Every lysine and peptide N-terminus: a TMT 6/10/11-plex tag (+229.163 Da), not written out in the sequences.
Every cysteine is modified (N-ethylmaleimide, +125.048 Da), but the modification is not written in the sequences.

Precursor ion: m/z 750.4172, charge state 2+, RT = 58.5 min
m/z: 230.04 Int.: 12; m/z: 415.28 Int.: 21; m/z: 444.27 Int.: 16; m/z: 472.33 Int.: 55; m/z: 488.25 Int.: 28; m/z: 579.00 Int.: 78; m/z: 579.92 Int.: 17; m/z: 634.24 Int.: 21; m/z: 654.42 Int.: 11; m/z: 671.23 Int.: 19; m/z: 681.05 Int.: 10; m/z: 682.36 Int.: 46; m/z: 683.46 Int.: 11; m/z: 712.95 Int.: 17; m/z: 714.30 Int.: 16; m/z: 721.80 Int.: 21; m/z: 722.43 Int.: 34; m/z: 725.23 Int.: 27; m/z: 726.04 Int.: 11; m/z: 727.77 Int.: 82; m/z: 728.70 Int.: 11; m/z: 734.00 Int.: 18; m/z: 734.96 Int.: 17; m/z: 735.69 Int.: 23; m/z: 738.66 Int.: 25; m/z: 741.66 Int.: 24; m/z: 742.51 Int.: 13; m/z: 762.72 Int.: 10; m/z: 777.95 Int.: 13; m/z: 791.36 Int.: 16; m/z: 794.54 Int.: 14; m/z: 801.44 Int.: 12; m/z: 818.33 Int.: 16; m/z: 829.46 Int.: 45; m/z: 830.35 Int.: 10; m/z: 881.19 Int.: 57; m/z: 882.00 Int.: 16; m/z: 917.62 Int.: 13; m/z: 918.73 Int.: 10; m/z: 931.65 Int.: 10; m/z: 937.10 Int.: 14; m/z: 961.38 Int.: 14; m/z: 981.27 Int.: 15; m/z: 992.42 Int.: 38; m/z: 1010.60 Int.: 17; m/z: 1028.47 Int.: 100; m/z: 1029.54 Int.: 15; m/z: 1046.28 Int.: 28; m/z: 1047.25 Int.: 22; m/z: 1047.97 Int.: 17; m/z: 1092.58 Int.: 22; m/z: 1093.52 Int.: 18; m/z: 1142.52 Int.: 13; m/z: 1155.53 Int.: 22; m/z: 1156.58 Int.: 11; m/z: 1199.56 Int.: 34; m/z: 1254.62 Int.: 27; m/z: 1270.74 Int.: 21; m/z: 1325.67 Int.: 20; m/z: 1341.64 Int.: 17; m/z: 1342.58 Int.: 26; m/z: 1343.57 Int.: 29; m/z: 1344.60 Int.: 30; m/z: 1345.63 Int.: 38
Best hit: AGNPIFYYVAR (prob. 99%)
Modified residues: only the fixed ones
Calculated mass: 1498.8135 Da
Bonds covered: 9 of 10
Source protein: Neurofibromin (Nf1, Q04690)
Location: 1603-1613
Fragment matches: [(671.23, "y(5)"), (818.33, "y(6)"), (1028.47, "y(8)"), (1142.52, "y(9)"), (1199.56, "y(10)"), (472.33, "b(3)"), (682.36, "b(5)"), (829.46, "b(6)"), (992.42, "b(7)"), (1155.53, "b(8)"), (1254.62, "b(9)"), (1325.67, "b(10)"), (444.27, "a(3)"), (801.44, "a(6) or y(6)-NH3"), (683.46, "b(5) 13C"), (830.35, "b(6) 13C"), (1029.54, "y(8) 13C"), (1156.58, "b(8) 13C")]

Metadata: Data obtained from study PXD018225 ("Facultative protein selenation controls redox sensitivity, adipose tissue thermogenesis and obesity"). In terms of species, the sample is from Mus musculus. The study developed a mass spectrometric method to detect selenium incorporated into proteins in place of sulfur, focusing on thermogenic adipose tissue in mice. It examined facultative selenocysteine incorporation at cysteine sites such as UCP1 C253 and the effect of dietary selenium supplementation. The sample was digested using trypsin. The instrument in this experiment was LTQ Orbitrap Velos; ions were fragmented by CID. Fragments were measured at unit resolution, so match them within 0.5 m/z.